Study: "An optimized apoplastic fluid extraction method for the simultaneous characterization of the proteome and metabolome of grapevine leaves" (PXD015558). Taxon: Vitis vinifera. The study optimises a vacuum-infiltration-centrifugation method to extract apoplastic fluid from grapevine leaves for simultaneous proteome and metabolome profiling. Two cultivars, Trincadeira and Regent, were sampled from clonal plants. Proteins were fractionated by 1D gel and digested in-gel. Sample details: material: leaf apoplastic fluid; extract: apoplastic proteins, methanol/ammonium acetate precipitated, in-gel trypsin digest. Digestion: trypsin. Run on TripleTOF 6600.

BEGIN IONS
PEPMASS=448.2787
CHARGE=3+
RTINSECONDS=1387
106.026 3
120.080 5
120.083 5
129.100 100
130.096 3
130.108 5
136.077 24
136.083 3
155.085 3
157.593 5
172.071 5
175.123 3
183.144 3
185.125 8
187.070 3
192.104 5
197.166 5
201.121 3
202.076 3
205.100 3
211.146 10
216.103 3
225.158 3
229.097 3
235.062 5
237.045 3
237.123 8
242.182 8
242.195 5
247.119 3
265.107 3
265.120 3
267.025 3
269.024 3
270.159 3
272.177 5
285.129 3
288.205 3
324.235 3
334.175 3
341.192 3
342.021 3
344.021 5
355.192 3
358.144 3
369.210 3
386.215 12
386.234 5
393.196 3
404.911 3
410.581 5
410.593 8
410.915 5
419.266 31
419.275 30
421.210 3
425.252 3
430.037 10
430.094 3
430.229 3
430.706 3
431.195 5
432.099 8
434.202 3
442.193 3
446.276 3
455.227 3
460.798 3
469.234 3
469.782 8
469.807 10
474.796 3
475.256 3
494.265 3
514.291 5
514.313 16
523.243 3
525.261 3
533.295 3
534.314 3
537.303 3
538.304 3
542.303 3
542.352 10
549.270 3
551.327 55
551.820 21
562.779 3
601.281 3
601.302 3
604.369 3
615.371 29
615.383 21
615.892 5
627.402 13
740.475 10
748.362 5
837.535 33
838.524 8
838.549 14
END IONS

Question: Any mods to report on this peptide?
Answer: No, nothing to report.

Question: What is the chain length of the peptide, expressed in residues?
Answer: A total of 11 residues.

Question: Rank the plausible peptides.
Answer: IKYTPLLKNPR - confident

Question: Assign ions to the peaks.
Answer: {"136.077": "immonium Y", "175.123": "y1", "225.158": "b2-NH3", "242.182": "b2", "272.177": "y2", "324.235": "internal PLL", "386.215": "y3", "410.581": "y10³⁺", "410.915": "y10³⁺ iso1", "419.266": "y7²⁺", "460.798": "y8-H2O²⁺", "469.782": "y8²⁺", "475.256": "internal YTPL", "514.313": "y4", "542.303": "y9-H2O²⁺", "551.327": "y9²⁺", "551.820": "y9²⁺ iso1", "615.371": "y10²⁺", "627.402": "y5", "740.475": "y6", "837.535": "y7", "838.524": "y7 iso1", "838.549": "y7 iso1"}